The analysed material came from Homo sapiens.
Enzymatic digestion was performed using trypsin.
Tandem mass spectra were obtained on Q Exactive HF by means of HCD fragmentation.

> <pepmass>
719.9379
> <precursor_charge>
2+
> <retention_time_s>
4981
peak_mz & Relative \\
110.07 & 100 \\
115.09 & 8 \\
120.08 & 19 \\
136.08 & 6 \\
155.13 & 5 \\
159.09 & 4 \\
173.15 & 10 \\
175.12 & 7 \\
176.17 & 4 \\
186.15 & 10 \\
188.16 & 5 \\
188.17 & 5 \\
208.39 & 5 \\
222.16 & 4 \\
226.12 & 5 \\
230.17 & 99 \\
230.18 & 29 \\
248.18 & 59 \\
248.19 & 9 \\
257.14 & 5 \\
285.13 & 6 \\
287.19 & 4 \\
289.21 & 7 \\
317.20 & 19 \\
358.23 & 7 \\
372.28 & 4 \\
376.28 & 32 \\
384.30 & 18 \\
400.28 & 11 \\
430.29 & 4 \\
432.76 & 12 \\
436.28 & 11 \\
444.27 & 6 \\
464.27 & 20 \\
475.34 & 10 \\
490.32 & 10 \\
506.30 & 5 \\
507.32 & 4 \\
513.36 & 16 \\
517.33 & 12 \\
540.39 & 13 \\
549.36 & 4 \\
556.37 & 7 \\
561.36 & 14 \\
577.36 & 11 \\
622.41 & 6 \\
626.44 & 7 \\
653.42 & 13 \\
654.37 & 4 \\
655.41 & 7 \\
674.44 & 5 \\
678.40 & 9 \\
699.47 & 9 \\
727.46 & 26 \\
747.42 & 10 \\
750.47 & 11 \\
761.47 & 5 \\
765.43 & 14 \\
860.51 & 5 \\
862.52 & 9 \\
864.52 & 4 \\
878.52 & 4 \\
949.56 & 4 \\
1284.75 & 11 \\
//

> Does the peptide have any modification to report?
Yes, specifically a TMT 6/10/11-plex tag on the N-terminus and a TMT 6/10/11-plex tag on K9.

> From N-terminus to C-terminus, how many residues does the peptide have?
Its length is 9 residues.

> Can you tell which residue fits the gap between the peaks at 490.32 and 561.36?
Gap of 71.04 observed, consistent with residue mass 71.04 for alanine (A).

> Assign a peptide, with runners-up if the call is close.
(+229.16)-SFITSIANK(+229.16)
Chance of being right: 0.99
Could also be: n/a

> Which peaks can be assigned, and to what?
m/z 120.08: immonium F
m/z 230.17: whole tag
m/z 289.21: a1
m/z 317.20: b1
m/z 376.28: y1
m/z 436.28: a2
m/z 464.27: b2
m/z 490.32: y2
m/z 549.36: a3
m/z 561.36: y3
m/z 577.36: b3
m/z 674.44: y4
m/z 678.40: b4
m/z 747.42: b5-H2O
m/z 761.47: y5
m/z 765.43: b5
m/z 860.51: b6-H2O
m/z 862.52: y6
m/z 878.52: b6
m/z 949.56: b7

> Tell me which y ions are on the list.
y1, y2, y3, y4, y5 and y6.